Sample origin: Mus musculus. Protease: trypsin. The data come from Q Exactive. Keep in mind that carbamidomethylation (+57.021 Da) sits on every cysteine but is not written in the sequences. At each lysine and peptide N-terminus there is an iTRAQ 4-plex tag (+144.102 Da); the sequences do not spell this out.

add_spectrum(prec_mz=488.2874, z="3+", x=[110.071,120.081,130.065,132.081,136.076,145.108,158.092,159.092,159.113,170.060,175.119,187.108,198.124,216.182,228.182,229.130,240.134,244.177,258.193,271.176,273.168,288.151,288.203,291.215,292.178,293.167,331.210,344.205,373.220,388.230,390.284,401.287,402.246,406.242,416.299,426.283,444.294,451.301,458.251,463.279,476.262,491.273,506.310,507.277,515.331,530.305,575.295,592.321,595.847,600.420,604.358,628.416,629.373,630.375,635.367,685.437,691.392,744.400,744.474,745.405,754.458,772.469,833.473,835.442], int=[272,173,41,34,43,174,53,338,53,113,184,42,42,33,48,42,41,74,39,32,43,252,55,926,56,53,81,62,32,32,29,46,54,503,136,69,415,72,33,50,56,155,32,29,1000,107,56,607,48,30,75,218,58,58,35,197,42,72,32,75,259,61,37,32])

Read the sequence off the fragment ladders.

Neutral precursor mass: 1461.840 Da, from m/z 488.2874 at charge 3+.

y series, C-terminal end first, starting from the mass of water plus a proton (19.018):
y1 291.215: +272.197 = K(+144.10)
y2 406.242: +115.027 = D
y3 592.321: +186.079 = W
y4 691.392: +99.071 = V
y6 835.442: +144.050 = a mass that would fit G + S
The whole peptide (MH+) lies 627.41 above the last y ion, matching a gap, left open

From the N-terminus, the b series, with one proton (1.007) as its origin:
b1 244.177: +243.170 = V with the terminal +144.10
b2 331.210: +87.033 = S
b3 444.294: +113.084 = L/I
b4 515.331: +71.037 = A
b5 628.416: +113.085 = L/I
b6 685.437: +57.021 = G
b7 772.469: +87.032 = S

The spectrum is assigned to VSLALGSVWDK, calculated mass 1461.843 Da. The masses do not tell L from I, so that choice is not read from the ladders.

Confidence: 99%
Peak annotations:
m/z 291.215: y1
m/z 406.242: y2
m/z 592.321: y3
m/z 691.392: y4
m/z 835.442: y6
m/z 244.177: b1
m/z 331.210: b2
m/z 444.294: b3
m/z 515.331: b4
m/z 628.416: b5
m/z 685.437: b6
m/z 772.469: b7
m/z 388.230: y2-18
m/z 575.295: y3-17
m/z 288.151: y3-17^2+
m/z 426.283: b3-18
m/z 754.458: b7-18
m/z 216.182: a1
m/z 416.299: a3
m/z 600.420: a5
m/z 744.474: a7
m/z 159.113: internal SV-28
m/z 187.108: internal SV
m/z 159.092: W immonium
m/z 145.108: whole tag